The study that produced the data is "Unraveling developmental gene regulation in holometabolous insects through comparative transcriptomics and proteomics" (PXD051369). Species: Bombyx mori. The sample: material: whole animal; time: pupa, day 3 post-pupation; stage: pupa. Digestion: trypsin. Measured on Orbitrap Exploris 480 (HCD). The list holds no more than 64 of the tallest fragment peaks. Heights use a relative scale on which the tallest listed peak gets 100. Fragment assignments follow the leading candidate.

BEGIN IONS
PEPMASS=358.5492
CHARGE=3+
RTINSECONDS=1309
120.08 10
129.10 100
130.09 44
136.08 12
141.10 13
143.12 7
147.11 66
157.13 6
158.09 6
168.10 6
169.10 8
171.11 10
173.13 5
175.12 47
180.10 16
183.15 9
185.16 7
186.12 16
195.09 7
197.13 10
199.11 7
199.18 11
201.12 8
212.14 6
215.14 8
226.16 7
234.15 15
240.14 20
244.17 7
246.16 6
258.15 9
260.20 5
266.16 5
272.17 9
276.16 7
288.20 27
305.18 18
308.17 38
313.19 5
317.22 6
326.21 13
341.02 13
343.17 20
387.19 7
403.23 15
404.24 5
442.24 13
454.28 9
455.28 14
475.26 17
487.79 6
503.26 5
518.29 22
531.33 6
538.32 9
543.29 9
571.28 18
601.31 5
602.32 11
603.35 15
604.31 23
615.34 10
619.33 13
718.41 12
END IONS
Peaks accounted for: 147.11: y1+, 234.15: y2+, 305.18: y3+, 518.29: y6+, 619.33: y7+, 718.41: y8+, 487.79: y10++, 171.11: b2+, 129.10: y1-H2O+, 130.09: y1-NH3+, 602.32: y7-NH3+, 143.12: a2+, 240.14: internal-VTG-H2O, 258.15: internal-VTG
Best candidate: VAK(cam)VTGGVASK
Estimated probability: 80%
Competing matches: (cam)-VAKVTGGVASK (5%)
Organism: Bombyx mori